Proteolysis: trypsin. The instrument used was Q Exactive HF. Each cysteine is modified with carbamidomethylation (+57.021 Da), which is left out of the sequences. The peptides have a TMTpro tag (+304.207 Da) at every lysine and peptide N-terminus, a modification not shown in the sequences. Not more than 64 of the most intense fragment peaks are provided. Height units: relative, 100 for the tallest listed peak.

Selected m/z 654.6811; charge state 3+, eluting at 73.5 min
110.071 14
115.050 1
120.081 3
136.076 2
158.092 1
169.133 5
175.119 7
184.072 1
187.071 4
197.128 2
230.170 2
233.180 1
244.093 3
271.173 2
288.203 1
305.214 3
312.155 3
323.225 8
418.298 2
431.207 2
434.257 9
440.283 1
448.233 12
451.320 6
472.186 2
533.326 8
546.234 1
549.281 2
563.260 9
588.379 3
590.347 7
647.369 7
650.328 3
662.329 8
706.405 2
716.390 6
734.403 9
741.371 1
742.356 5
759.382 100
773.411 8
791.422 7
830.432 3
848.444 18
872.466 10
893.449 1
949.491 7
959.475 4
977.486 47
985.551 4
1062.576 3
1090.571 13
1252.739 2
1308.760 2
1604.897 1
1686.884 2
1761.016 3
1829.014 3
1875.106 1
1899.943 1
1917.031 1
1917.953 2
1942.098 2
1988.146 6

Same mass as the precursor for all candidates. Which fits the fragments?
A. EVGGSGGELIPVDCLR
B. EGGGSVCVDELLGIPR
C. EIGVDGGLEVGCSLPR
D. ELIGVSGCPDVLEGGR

Selected: A, EVGGSGGELIPVDCLR. b and y ion matches: 17 for A, 3 for B, 2 for C and 2 for D.

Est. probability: 99%
What each peak is:
115.050 → internal-GG
158.092 → y1-NH3
169.133 → internal-PV-CO
175.119 → y1
187.071 → internal-GE
197.128 → internal-PV
244.093 → internal-GGE
271.173 → y2-NH3
288.203 → y2
305.214 → whole tag
312.155 → internal-PVD
431.207 → y3-NH3
434.257 → b1
448.233 → y3
472.186 → internal-PVDC
533.326 → b2
546.234 → y4-NH3
549.281 → y9-NH3^2
563.260 → y4
590.347 → b3
647.369 → b4
662.329 → y5
706.405 → a5
716.390 → b5-H2O
734.403 → b5
741.371 → y6-H2O
742.356 → y6-NH3
759.382 → y6
773.411 → b6-H2O
791.422 → b6
830.432 → b7-H2O
848.444 → b7
872.466 → y7
949.491 → a8
959.475 → b8-H2O
977.486 → b8
985.551 → y8
1062.576 → a9
1090.571 → b9